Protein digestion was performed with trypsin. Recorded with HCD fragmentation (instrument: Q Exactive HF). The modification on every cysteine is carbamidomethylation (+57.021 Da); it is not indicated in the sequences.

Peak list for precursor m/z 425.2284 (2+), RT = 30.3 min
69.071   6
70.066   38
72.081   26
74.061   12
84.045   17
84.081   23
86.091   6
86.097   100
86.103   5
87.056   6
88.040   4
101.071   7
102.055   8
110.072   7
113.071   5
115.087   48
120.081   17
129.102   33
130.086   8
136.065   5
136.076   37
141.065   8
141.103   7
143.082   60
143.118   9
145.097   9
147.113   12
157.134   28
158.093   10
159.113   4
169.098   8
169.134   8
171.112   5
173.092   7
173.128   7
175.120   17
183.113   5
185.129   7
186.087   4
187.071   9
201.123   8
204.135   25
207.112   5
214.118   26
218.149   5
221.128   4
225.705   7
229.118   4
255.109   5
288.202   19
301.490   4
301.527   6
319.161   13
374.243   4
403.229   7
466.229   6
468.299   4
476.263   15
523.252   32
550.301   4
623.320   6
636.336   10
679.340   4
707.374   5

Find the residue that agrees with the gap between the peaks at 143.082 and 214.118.
The observed gap, 71.036, agrees with the residue mass of alanine (A), 71.037.

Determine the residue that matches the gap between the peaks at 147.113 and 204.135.
Between the peaks lies a gap of 57.022, matching glycine (G), for which the residue mass is 57.021.

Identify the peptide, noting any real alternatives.
AAALGFDGK (0.99)

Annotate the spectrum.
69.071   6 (?)
70.066   38 (?)
72.081   26 (?)
74.061   12 (?)
84.045   17 (?)
84.081   23 (immonium K-NH3)
86.091   6 (?)
86.097   100 (immonium L/I)
86.103   5 (?)
87.056   6 (?)
88.040   4 (immonium D)
101.071   7 (?)
102.055   8 (?)
110.072   7 (?)
113.071   5 (?)
115.087   48 (a2)
120.081   17 (immonium F)
129.102   33 (y1-H2O)
130.086   8 (y1-NH3)
136.065   5 (?)
136.076   37 (?)
141.065   8 (?)
141.103   7 (?)
143.082   60 (b2)
143.118   9 (internal LG-CO)
145.097   9 (?)
147.113   12 (y1)
157.134   28 (internal AL-CO)
158.093   10 (?)
159.113   4 (?)
169.098   8 (?)
169.134   8 (?)
171.112   5 (internal LG)
173.092   7 (?)
173.128   7 (?)
175.120   17 (?)
183.113   5 (?)
185.129   7 (internal AL)
186.087   4 (?)
187.071   9 (?)
201.123   8 (?)
204.135   25 (y2)
207.112   5 (?)
214.118   26 (b3)
218.149   5 (?)
221.128   4 (?)
225.705   7 (?)
229.118   4 (?)
255.109   5 (?)
288.202   19 (?)
301.490   4 (?)
301.527   6 (?)
319.161   13 (y3)
374.243   4 (?)
403.229   7 (?)
466.229   6 (y4)
468.299   4 (?)
476.263   15 (?)
523.252   32 (y5)
550.301   4 (?)
623.320   6 (?)
636.336   10 (y6)
679.340   4 (?)
707.374   5 (y7)

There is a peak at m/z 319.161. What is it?
m/z 319.161 is assigned as y3, that is, the last 3 residues (DGK), charge 1+.